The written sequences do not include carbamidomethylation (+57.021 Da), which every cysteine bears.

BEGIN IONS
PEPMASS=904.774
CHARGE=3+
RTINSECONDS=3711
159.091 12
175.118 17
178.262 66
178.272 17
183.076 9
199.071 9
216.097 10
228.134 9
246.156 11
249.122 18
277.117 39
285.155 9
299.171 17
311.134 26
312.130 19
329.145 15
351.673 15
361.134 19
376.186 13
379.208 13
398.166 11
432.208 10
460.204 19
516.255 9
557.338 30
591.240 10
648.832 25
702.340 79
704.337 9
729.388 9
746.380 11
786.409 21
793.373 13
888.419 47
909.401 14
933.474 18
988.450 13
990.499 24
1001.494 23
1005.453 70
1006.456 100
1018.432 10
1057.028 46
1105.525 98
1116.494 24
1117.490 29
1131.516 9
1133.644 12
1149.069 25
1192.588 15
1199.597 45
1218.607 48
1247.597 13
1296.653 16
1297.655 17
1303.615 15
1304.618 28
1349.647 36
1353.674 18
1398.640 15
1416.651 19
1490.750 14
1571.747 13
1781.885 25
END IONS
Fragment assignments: 159.091 [immonium W], 175.118 [y1], 183.076 [b2-H2O], 246.156 [y2], 311.134 [b3-H2O], 329.145 [b3], 351.673 [y6²⁺], 398.166 [b4-H2O], 516.255 [internal-PSPPH], 648.832 [y11²⁺], 702.340 [y6], 888.419 [y7], 1001.494 [y8], 1057.028 [y19²⁺], 1149.069 [y21²⁺], 1192.588 [y22²⁺], 1199.597 [y10], 1296.653 [y11], 1297.655 [y11 isotope], 1353.674 [y12], 1398.640 [b14-H2O], 1416.651 [b14], 1571.747 [y14], 1781.885 [y16]
Candidates:
1) EAQSPSPPHPISMGPPTLWPETEAR - very strong, 99%
Molecular formula: C120H182N32O38S
Monoisotopic mass: 2711.3014 Da
Cleavages seen: 13 of 24
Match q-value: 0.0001
Source protein: Microtubule associated protein 1A (MAP1A, A0A096NSP2)

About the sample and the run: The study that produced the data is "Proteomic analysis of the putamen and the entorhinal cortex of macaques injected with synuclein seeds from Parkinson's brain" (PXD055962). The protease here was trypsin. The spectra come from Orbitrap Fusion Lumos, and fragmentation was by HCD.